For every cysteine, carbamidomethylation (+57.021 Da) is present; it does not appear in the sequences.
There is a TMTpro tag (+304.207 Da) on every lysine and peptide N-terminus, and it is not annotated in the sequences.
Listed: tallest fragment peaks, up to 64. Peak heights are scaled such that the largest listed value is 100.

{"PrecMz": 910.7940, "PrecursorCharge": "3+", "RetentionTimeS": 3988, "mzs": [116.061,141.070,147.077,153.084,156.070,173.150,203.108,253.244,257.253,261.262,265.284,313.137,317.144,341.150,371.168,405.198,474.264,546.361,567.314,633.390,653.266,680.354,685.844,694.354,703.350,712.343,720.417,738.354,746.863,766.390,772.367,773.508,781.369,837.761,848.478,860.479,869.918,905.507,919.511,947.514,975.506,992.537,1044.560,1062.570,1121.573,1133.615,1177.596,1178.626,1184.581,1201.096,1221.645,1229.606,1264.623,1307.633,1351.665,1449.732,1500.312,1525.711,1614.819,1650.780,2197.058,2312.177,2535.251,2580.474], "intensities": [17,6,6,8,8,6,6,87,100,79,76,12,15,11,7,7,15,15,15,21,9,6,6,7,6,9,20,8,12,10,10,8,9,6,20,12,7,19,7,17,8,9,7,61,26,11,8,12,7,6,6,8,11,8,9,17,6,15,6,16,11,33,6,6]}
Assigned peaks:
1062.570 y7
1133.615 y8
567.314 y8++
869.918 y15++
546.361 b2
633.390 b3
720.417 b4
848.478 b5
905.507 b6
992.537 b7
1121.573 b8
1264.623 b20++
947.514 y6-H2O
474.264 y6-H2O++
1044.560 y7-H2O
975.506 b7-NH3
1650.780 b15-H2O
860.479 PDKSQ internal
Putative peptide: LQSSQGSEGSGTSSAPDKSQSP
P(correct): 0.90
Next best: none found
PTMs: only the fixed ones
Monoisotopic mass: 2729.3601 Da
Intensity explained: 30%
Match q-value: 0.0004
Neutral mass: 2729.360 Da
Residues whose order the peaks leave open: L1-Q2, G9-S14, P16-Q20, S21-P22

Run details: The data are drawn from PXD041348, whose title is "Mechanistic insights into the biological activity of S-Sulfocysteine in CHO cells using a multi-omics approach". Species of origin: Cricetulus griseus. Sample conditions: run type: fraction series; strain: CHO-K1 GS; material: cells; extract: tryptic peptides, high pH reversed-phase fraction; fraction: fraction 2. Digestion protease: trypsin. Acquisition was done on timsTOF Pro.